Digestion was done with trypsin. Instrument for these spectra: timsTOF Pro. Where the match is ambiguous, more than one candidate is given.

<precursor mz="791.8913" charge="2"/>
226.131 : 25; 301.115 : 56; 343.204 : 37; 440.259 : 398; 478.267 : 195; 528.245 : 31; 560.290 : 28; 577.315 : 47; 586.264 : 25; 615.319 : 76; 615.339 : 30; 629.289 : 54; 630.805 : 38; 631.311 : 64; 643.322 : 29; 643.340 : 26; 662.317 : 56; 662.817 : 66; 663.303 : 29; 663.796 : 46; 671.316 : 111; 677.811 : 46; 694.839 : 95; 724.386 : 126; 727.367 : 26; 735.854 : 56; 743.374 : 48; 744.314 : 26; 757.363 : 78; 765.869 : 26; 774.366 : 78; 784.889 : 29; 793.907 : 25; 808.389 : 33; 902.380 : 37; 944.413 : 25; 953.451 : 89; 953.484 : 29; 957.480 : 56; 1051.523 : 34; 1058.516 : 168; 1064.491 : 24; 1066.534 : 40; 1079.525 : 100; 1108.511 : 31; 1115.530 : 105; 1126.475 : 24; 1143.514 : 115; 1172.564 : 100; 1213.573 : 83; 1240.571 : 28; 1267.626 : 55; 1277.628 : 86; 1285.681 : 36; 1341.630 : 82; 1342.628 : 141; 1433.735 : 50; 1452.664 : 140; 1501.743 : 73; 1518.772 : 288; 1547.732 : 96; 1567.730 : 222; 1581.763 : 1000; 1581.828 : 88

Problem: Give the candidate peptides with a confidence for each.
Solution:
* LQQM[Oxidation]LNDFHPPAR (99%)

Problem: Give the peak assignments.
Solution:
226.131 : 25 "?"; 301.115 : 56 "?"; 343.204 : 37 "y(3)"; 440.259 : 398 "y(4)"; 478.267 : 195 "?"; 528.245 : 31 "?"; 560.290 : 28 "y(5)-NH3"; 577.315 : 47 "y(5)"; 586.264 : 25 "?"; 615.319 : 76 "?"; 615.339 : 30 "?"; 629.289 : 54 "?"; 630.805 : 38 "?"; 631.311 : 64 "?"; 643.322 : 29 "?"; 643.340 : 26 "?"; 662.317 : 56 "y(11)-H2O²⁺"; 662.817 : 66 "y(11)-H2O²⁺ isotope"; 663.303 : 29 "?"; 663.796 : 46 "?"; 671.316 : 111 "y(11)²⁺"; 677.811 : 46 "?"; 694.839 : 95 "?"; 724.386 : 126 "y(6)"; 727.367 : 26 "?"; 735.854 : 56 "?"; 743.374 : 48 "?"; 744.314 : 26 "?"; 757.363 : 78 "?"; 765.869 : 26 "?"; 774.366 : 78 "?"; 784.889 : 29 "?"; 793.907 : 25 "?"; 808.389 : 33 "?"; 902.380 : 37 "?"; 944.413 : 25 "?"; 953.451 : 89 "y(8)"; 953.484 : 29 "?"; 957.480 : 56 "?"; 1051.523 : 34 "?"; 1058.516 : 168 "?"; 1064.491 : 24 "?"; 1066.534 : 40 "y(9)"; 1079.525 : 100 "b(9)-CH4SO"; 1108.511 : 31 "?"; 1115.530 : 105 "?"; 1126.475 : 24 "b(9)-NH3"; 1143.514 : 115 "b(9)"; 1172.564 : 100 "?"; 1213.573 : 83 "y(10)"; 1240.571 : 28 "b(10)"; 1267.626 : 55 "?"; 1277.628 : 86 "y(11)-CH4SO"; 1285.681 : 36 "?"; 1341.630 : 82 "y(11)"; 1342.628 : 141 "?"; 1433.735 : 50 "?"; 1452.664 : 140 "y(12)-NH3"; 1501.743 : 73 "?"; 1518.772 : 288 "?"; 1547.732 : 96 "?"; 1567.730 : 222 "?"; 1581.763 : 1000 "?"; 1581.828 : 88 "?"